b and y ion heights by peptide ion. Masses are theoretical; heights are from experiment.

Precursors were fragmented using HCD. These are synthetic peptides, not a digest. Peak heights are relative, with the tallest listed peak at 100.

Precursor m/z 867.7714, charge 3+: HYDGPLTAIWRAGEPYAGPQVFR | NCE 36
Mz=175.119 | rel_int=22 | label=y1
Mz=301.130 | rel_int=58 | label=b2
Mz=322.187 | rel_int=3 | label=y2
Mz=416.156 | rel_int=11 | label=b3
Mz=473.178 | rel_int=4 | label=b4
Mz=646.367 | rel_int=4 | label=y5
Mz=683.315 | rel_int=2 | label=b6
Mz=703.389 | rel_int=9 | label=y6
Mz=774.426 | rel_int=6 | label=y7
Mz=784.386 | rel_int=8 | label=b14++
Mz=817.415 | rel_int=7 | label=y14++
Mz=873.957 | rel_int=4 | label=y15++
Mz=909.476 | rel_int=10 | label=y16++
Mz=937.489 | rel_int=2 | label=y8
Mz=960.000 | rel_int=9 | label=y17++
Mz=968.484 | rel_int=4 | label=b9
Mz=978.474 | rel_int=4 | label=b18++
Mz=1016.542 | rel_int=5 | label=y18++
Mz=1034.542 | rel_int=39 | label=y9
Mz=1065.068 | rel_int=15 | label=y19++
Mz=1093.579 | rel_int=100 | label=y20++
Mz=1151.092 | rel_int=63 | label=y21++
Mz=1220.606 | rel_int=9 | label=y11
Mz=1232.624 | rel_int=44 | label=y22++
Mz=1291.643 | rel_int=11 | label=y12

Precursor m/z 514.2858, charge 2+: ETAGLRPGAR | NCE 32
Mz=175.119 | rel_int=65 | label=y1
Mz=231.098 | rel_int=15 | label=b2
Mz=278.669 | rel_int=3 | label=y5++
Mz=303.178 | rel_int=3 | label=y3
Mz=335.211 | rel_int=3 | label=y6++
Mz=359.156 | rel_int=4 | label=b4
Mz=363.722 | rel_int=6 | label=y7++
Mz=399.241 | rel_int=11 | label=y8++
Mz=400.230 | rel_int=93 | label=y4
Mz=449.764 | rel_int=100 | label=y9++
Mz=628.341 | rel_int=23 | label=b6
Mz=726.437 | rel_int=4 | label=y7
Mz=782.416 | rel_int=3 | label=b8
Mz=797.474 | rel_int=5 | label=y8
Mz=853.453 | rel_int=32 | label=b9

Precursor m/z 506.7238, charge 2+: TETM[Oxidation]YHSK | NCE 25
Mz=147.113 | rel_int=11 | label=y1
Mz=231.098 | rel_int=52 | label=b2
Mz=234.145 | rel_int=13 | label=y2
Mz=332.145 | rel_int=2 | label=b3
Mz=371.204 | rel_int=5 | label=y3
Mz=391.679 | rel_int=24 | label=y6++
Mz=456.200 | rel_int=5 | label=y7++
Mz=534.267 | rel_int=11 | label=y4
Mz=681.302 | rel_int=14 | label=y5
Mz=779.303 | rel_int=6 | label=b6
Mz=782.350 | rel_int=100 | label=y6
Mz=866.335 | rel_int=6 | label=b7
Mz=911.393 | rel_int=7 | label=y7

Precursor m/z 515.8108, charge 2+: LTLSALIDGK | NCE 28
Mz=204.134 | rel_int=13 | label=y2
Mz=215.139 | rel_int=68 | label=b2
Mz=319.161 | rel_int=16 | label=y3
Mz=328.223 | rel_int=1 | label=b3
Mz=408.745 | rel_int=10 | label=y8++
Mz=415.255 | rel_int=4 | label=b4
Mz=432.245 | rel_int=13 | label=y4
Mz=459.269 | rel_int=2 | label=y9++
Mz=486.292 | rel_int=3 | label=b5
Mz=545.329 | rel_int=17 | label=y5
Mz=599.376 | rel_int=2 | label=b6
Mz=616.366 | rel_int=28 | label=y6
Mz=703.398 | rel_int=78 | label=y7
Mz=816.483 | rel_int=100 | label=y8
Mz=917.530 | rel_int=27 | label=y9

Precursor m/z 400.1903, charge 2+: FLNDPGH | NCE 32
Mz=156.077 | rel_int=61 | label=y1
Mz=213.098 | rel_int=18 | label=y2
Mz=261.160 | rel_int=7 | label=b2
Mz=310.151 | rel_int=100 | label=y3
Mz=425.178 | rel_int=7 | label=y4
Mz=539.221 | rel_int=15 | label=y5
Mz=652.305 | rel_int=8 | label=y6